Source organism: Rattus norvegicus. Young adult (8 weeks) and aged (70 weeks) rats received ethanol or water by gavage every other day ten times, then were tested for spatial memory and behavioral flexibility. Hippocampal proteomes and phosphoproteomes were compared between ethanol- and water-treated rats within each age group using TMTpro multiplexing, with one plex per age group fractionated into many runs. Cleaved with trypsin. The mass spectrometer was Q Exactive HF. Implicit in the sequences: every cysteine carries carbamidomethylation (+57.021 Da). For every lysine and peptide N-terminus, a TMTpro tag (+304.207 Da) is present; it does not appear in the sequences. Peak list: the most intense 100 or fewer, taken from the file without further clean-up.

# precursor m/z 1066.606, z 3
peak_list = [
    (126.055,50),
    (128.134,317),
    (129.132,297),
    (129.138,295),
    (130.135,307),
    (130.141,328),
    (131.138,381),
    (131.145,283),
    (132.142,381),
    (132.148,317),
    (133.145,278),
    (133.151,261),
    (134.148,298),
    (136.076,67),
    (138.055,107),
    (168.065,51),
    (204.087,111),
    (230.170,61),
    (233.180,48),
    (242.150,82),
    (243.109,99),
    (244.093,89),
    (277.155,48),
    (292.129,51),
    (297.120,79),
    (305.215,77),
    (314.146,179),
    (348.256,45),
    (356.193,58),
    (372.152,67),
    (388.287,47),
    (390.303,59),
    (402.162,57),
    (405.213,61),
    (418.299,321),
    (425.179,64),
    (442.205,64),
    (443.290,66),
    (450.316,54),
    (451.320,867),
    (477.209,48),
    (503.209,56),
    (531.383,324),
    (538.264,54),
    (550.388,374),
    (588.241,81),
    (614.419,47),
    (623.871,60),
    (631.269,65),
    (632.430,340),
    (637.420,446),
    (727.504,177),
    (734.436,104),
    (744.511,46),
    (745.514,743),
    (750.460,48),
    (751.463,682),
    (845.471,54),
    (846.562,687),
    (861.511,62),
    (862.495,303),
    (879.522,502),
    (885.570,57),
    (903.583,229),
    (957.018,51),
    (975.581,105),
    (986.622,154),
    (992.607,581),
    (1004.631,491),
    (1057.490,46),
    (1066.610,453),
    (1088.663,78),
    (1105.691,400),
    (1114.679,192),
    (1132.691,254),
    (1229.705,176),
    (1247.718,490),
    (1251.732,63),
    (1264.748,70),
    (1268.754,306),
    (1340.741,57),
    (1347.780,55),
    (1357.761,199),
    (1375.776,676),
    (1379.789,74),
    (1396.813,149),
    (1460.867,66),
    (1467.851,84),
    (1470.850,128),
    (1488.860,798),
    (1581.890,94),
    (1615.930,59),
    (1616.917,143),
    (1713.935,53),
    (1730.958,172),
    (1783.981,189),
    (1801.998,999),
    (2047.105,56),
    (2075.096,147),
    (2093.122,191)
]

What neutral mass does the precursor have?
3196.796 Da [(m/z − 1.00728) × 3].

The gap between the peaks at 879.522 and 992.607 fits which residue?
The step is 113.085; leucine or isoleucine (L/I) has residue mass 113.084 and matches it.

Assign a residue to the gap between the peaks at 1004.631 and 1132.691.
Gap of 128.060 observed, consistent with residue mass 128.059 for glutamine (Q).

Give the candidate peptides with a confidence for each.
IITITGTQDQIQNAQYLLQNSVK - 99%

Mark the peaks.
b14 1801.998, y1 451.320, b11 1488.860, b4 745.514, b5 846.562, y4 751.463, b10 1375.776, y6 992.607, y5 879.522, b7 1004.631, b9 1247.718, prec³⁺ 1066.610, y3 637.420, y7 1105.691, tag reporter 132.142, tag reporter 131.138, y2 550.388, b3 632.430, tag reporter 130.141, b2 531.383, b1 418.299, tag reporter 128.134, tag reporter 132.148, tag reporter 130.135, y8 1268.754, y5-NH3 862.495, tag reporter 134.148, tag reporter 129.132, tag reporter 129.138, tag reporter 131.145, tag reporter 133.145, tag reporter 133.151, b8 1132.691, b6 903.583, b10-H2O 1357.761, b8-H2O 1114.679, b16 2093.122, b14-H2O 1783.981, QNA internal 314.146, b4-H2O 727.504, b9-H2O 1229.705, b13 1730.958, b7-H2O 986.622, y9 1396.813, b16-H2O 2075.096, b12 1616.917, b11-H2O 1470.850, y6-NH3 975.581, QN internal 243.109, y11 1581.890, QD internal 244.093, y10 1467.851, QI internal 242.150, y7-NH3 1088.663, whole tag 305.215, y9-NH3 1379.789, immonium Y 136.076, QDQ internal 372.152, a11 1460.867, QNAQ internal 442.205, y8-NH3 1251.732, y5-H2O 861.511, QYL internal 405.213, a1 390.303, IQN internal 356.193, b6-H2O 885.570, GTQD internal 402.162, a10 1347.780, b13-NH3 1713.935, QY internal 292.129, YL internal 277.155, NAQY internal 477.209, b3-H2O 614.419

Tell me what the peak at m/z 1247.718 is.
It is b9 at m/z 1247.718: the first 9 residues (IITITGTQD), charge 1+.